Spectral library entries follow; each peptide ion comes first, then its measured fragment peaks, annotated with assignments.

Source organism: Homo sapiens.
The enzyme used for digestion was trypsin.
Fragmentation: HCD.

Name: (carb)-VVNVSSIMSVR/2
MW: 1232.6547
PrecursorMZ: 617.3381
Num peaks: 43
182.081 1
186.124 8 internal VN-CO
197.128 1
199.144 2
214.119 20 internal VN
242.150 15 b2
256.129 2
257.160 1 y2-NH3
262.138 1
268.166 2
274.188 1 y2
283.176 1
295.166 2
311.171 2
313.188 10 internal VNV
328.519 1
344.194 2 y3-NH3
356.193 22 b3
357.186 1
361.217 8 y3
367.232 1
371.157 2
410.240 2
427.263 1
455.259 10 b4
485.273 2
488.211 1
492.259 11 y4
593.305 1
605.344 8 y5
692.378 23 y6
761.390 2 y7-H2O
779.407 100 y7
864.442 4
878.474 25 y8
922.492 2
975.493 6 y9-NH3
979.476 2
992.519 46 y9
1068.428 1
1074.556 9 y10-NH3
1091.589 20 y10
1102.555 2
Estimated confidence: 99%

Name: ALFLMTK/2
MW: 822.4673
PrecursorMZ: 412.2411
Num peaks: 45
120.081 36 F immonium
129.102 15 y1-H2O
130.086 8 y1-NH3
147.113 14 y1
157.134 100 a2
160.079 3
169.134 3
185.129 20 b2
205.100 4 internal MT-CO
212.140 3
213.123 2
215.085 1 internal MT-H2O
217.137 3 internal LM-CO
230.150 13 y2-H2O
233.096 8 internal MT
233.165 32 internal LF-CO
240.135 1
245.132 3 internal LM
248.160 41 y2
258.145 1
259.180 2
261.160 29 internal LF
287.175 3
328.168 1 internal LMT-H2O
332.197 3 b3
343.180 2
346.179 3 internal LMT
347.179 4
361.190 7 y3-H2O
362.152 1
362.200 2
374.187 1
374.244 1 internal LFL
379.201 36 y3
392.200 4 internal FLM
474.275 3 y4-H2O
475.229 2
492.285 20 y4
493.236 1
493.300 6
494.244 1
604.319 1
621.343 4 y5-H2O
639.353 42 y5
752.436 2 y6
Estimated confidence: 99%

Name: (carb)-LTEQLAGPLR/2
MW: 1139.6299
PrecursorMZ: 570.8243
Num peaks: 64
191.048 8
197.128 8
201.069 11
213.160 11
226.155 3
228.134 49
229.064 9
231.097 3
240.098 5
240.134 10 b2-H2O
246.127 13
254.150 15
258.109 3
258.145 8 b2
264.083 16
274.122 12
275.052 12
279.170 13
285.156 3
292.078 100
303.685 3
305.061 3
314.153 35
316.694 5
326.172 3
327.205 7
341.219 51
349.716 3
359.156 12 internal TEQ
361.218 5
368.227 3 y3-NH3
369.176 8 b3-H2O
384.284 7
385.256 10 y3
392.242 4
405.163 15
412.289 6
434.769 4
439.203 4
440.287 13
442.277 51 y4
454.226 3
474.301 3
513.315 48 y5
515.250 3 b4
519.820 4
562.347 27
589.334 3
590.341 3
626.399 35 y6
628.332 5 b5
672.378 4
704.357 13
737.439 3
754.458 31 y7
773.414 31
817.440 3
818.443 9
856.493 4
883.499 20 y8
891.882 3
949.485 15
984.541 24 y9
985.533 4
Estimated confidence: 99%

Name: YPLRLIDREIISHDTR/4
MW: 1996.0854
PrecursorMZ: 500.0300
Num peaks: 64
104.053 5
110.071 42 H immonium
119.049 9
136.075 94 Y immonium
137.116 4
147.044 6
155.126 6
157.133 20
160.042 6
175.118 10 y1
183.148 4
185.128 7
253.092 3 internal HD
264.629 15 y4++
268.211 4
271.127 5
276.166 100 y2
302.152 5
303.278 3
308.144 7 y5++
315.156 10
376.202 4 y9+++
391.192 23 y3
425.227 6
455.005 4
459.261 12 y15++++
459.512 17 y15++++ iso1
495.524 5 parent-H2O++++
495.774 7 parent-NH3++++
497.294 7
527.305 4
528.251 11 y4
553.835 5
563.801 4 y9++
564.829 5
578.826 19 b9++
579.996 8
591.811 7
596.380 4
597.273 5 y5-H2O
606.009 6
606.341 10
610.381 5
612.012 51 y15+++
615.282 16 y5
621.369 10
635.367 16 b10++
653.892 5
657.330 7
664.291 4
677.912 8
691.909 10 b11++
708.436 6 internal PLRLID
712.382 6
721.428 11
726.420 10 b12-H2O++
735.426 18 b12++
770.928 5
771.430 6
779.936 47
839.353 4
849.448 5
871.501 5 b7
886.423 4
Estimated confidence: 90%